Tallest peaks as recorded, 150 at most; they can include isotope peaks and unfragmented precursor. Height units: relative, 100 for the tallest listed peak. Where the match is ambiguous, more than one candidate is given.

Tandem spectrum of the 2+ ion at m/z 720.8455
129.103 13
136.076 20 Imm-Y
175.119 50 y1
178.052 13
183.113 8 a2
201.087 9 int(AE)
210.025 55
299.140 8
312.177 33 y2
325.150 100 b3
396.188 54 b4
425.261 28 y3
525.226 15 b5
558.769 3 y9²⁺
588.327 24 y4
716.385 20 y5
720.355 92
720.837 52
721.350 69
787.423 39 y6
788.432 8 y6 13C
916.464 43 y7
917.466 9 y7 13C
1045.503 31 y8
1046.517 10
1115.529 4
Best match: [Gln->pyro-Glu]-QVNAEEAQYLHR
Conf.: very strong
Alternatives: none
Mods: cyclisation to pyroglutamate on the N-terminus; Formula: C62H93N19O21; Precursor error: -2.0 ppm; Cleavages seen: 9 of 11; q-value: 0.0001; Organism: Pseudomonas putida; Residues the ladder does not order: Q1-N3

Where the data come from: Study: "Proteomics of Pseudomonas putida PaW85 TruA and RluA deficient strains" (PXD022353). Species: Pseudomonas putida KT2440. Peptides were produced with trypsin as the protease. Instrument of acquisition: LTQ Orbitrap XL.